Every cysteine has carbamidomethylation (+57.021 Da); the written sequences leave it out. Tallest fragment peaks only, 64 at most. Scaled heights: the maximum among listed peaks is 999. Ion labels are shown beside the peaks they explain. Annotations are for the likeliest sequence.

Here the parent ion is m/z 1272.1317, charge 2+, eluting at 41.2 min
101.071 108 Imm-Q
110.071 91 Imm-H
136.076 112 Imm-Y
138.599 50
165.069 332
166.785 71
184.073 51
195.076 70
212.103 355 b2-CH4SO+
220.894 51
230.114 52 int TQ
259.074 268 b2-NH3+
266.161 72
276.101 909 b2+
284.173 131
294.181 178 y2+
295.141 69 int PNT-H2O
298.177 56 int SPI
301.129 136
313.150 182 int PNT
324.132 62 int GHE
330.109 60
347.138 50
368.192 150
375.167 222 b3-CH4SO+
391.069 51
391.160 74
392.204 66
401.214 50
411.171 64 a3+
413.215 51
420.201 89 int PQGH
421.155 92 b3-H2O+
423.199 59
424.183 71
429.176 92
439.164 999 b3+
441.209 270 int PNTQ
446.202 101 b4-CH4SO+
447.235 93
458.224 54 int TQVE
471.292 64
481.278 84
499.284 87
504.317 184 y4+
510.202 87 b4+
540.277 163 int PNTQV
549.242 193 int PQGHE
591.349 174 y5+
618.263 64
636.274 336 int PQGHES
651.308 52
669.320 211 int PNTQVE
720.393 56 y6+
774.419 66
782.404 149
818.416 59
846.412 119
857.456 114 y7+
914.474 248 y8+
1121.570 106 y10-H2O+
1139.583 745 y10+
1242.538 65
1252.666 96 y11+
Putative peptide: M(+15.99)QYAPNTQVEILPQGHESPIFK [99%]
Modified residues: oxidation on M1
Formula: C114H175N29O35S
Theoretical neutral mass: 2542.2526 Da
Precursor error: -1.5 ppm
Share of listed intensity explained: 73%
Cleavages seen: 11 of 21
Organism: Homo sapiens
Observed mass: 2542.249 Da

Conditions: The sample is from Homo sapiens. Conditions of this sample: clinical group: histologically normal; time: adult; material: monocytes; extract: basic reversed-phase peptide fractionation; method: basic reversed-phase fractionation, LTQ Orbitrap Velos; fraction: 23. The proteins underwent trypsin digestion. Fragmented using HCD.